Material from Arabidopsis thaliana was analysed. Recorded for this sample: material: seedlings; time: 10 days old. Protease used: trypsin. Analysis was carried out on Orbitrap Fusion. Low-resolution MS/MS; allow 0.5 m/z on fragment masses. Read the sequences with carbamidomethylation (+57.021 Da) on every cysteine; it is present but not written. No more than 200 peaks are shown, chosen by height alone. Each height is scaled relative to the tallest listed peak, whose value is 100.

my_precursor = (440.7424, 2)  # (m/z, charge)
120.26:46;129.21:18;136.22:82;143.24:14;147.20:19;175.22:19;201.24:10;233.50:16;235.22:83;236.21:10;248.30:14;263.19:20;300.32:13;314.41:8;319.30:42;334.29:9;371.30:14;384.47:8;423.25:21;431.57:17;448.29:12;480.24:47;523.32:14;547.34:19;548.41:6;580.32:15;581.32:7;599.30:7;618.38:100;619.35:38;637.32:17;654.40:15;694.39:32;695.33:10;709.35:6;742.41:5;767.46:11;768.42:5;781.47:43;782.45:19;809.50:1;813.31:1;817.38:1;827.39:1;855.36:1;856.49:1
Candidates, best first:
  VYAVEATK - firm
Calculated monoisotopic mass: 879.4702 Da; Explained intensity: 57%; Backbone bonds with an ion: 7 of 7; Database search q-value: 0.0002; Precursor neutral mass: 879.470 Da
Identified fragments: [(147.20, "y1 +K"), (248.30, "y2 +T"), (319.30, "y3 +A"), (448.29, "y4 +E"), (547.34, "y5 +V"), (618.38, "y6 +A"), (781.47, "y7 +Y"), (263.19, "b2 +VY"), (334.29, "b3 +A"), (129.21, "y1-18"), (235.22, "a2"), (136.22, "immonium Y"), (548.41, "y5 isotope"), (619.35, "y6 isotope"), (782.45, "y7 isotope")]